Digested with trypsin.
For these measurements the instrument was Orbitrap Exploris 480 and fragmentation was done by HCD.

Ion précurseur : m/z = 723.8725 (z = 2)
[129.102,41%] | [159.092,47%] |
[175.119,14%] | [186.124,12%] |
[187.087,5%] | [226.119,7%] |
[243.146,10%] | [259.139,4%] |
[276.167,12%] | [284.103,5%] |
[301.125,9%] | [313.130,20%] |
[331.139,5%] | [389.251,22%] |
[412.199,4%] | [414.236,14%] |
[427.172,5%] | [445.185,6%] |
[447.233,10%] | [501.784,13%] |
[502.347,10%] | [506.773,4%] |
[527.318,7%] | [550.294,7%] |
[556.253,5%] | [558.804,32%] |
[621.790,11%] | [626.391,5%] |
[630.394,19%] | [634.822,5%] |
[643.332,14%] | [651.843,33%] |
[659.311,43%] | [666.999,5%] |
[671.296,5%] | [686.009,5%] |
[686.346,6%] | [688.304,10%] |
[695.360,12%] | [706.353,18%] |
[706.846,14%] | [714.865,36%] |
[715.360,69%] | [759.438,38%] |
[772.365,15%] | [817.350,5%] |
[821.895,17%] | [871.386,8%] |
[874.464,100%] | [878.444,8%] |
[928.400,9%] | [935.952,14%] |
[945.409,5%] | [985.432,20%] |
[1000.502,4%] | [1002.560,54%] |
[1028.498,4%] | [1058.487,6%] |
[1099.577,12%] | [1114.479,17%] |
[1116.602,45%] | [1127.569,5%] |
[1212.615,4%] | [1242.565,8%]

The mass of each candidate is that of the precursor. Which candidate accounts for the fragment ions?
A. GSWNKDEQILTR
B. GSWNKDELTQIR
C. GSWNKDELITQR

A fits best. Matched b and y fragment ions: 18 for A, 14 for B and 14 for C.

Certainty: near certain, 99%
Fragment ions:
159.092  Imm-W
175.119  y1
243.146  int. NK
259.139  y2-NH3
276.167  y2
313.130  b3-H2O
331.139  b3
389.251  y3
427.172  b4-H2O
445.185  b4
501.784  y8++
550.294  y9-NH3++
556.253  b5-NH3
558.804  y9++
630.394  y5
643.332  y10-NH3++
651.843  y10++
688.304  b6
695.360  y11++
714.865  precursor-H2O++
715.360  precursor-NH3++
759.438  y6
817.350  b7
874.464  y7
945.409  b8
1002.560  y8
1058.487  b9
1099.577  y9-NH3
1116.602  y9
Further peaks fit a co-eluting peptide: IGKDIVMAVKEGGPDPDSNAR, 3+, precursor 723.71. Ions: b4 414.236, y4 447.233, b5 527.318, b6 626.391, y6 659.311, y8 871.386, y10 985.432, y11 1114.479, y12 1242.565